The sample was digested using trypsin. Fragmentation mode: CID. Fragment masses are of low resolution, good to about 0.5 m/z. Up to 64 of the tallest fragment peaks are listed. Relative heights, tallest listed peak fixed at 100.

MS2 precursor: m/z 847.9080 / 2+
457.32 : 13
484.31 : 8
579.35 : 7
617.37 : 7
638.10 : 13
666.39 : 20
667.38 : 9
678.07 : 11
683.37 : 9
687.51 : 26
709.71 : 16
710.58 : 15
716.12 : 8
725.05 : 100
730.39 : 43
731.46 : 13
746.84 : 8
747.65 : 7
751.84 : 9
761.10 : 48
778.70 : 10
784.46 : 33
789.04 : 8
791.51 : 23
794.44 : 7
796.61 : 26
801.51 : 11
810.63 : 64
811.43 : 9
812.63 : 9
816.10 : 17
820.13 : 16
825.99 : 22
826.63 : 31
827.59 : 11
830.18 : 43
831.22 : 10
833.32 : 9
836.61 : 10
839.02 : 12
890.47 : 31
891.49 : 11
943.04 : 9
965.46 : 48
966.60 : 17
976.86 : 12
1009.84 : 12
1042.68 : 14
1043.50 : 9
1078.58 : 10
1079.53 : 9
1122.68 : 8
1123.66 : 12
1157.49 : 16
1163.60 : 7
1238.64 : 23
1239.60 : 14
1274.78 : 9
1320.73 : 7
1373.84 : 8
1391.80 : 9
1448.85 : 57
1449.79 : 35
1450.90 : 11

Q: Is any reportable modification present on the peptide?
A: Yes. What should be reported: oxidation on M2 and carbamidomethylation on C5.

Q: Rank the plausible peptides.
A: VM(+15.99)PIC(+57.02)LPSKDYAEVG (99%)

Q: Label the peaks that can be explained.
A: {"725.05": "y13 2+", "810.63": "b14 2+", "1448.85": "y13", "965.46": "y9", "761.10": "b13 2+", "730.39": "b6", "1449.79": "y13 13C", "1238.64": "y11", "966.60": "y9 13C", "1157.49": "b10", "1042.68": "b9", "1239.60": "y11 13C", "731.46": "b6 13C", "457.32": "b4", "839.02": "parent-H2O 2+", "1078.58": "y10", "1043.50": "b9 13C", "1391.80": "b12", "1373.84": "b12-H2O", "579.35": "b10 2+", "1320.73": "b11", "617.37": "b5"}

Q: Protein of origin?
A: Haptoglobin (HP, P00738), residues 262 to 276.